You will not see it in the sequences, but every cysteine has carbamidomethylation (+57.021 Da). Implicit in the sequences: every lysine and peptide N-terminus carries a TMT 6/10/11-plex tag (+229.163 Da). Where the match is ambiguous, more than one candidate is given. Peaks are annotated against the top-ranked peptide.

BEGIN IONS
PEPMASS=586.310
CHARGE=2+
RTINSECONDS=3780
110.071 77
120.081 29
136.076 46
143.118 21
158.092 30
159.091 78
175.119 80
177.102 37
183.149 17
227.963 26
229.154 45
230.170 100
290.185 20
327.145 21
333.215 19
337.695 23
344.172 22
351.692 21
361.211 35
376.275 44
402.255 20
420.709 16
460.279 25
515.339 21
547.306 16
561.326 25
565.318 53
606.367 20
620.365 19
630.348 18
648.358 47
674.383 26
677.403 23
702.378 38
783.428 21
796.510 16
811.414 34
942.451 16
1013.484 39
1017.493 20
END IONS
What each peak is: 136.076 (Y immonium), 158.092 (y1-NH3), 159.091 (W immonium), 175.119 (y1), 230.170 (intact tag), 333.215 (a1), 344.172 (y2-NH3), 361.211 (b1), 460.279 (b2), 561.326 (b3), 620.365 (a4), 630.348 (b4-H2O), 648.358 (b4), 783.428 (a5), 811.414 (b5)
Top hit: MVTSYWR (confident)
Elemental formula: C51[13C]4H83N12[15N]O13S
Calculated mass: 1170.6059 Da
Matched intensity: 46%
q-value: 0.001
From protein: Large ribosomal subunit protein bL35m (mRpL35, Q8MS27)
Position in protein: 143-149
Species: Drosophila melanogaster
Precursor neutral mass: 1170.605 Da

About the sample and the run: The sample was taken from Drosophila melanogaster. Recorded for this sample: material: embryos; time: 18-24 h after egg laying; extract: anti-HA immunoprecipitation; mixed conditions: BRWD3-HA IP and Oregon-R control IP, 3 replicates each. For digestion, trypsin was used. Instrument: Orbitrap Fusion, HCD.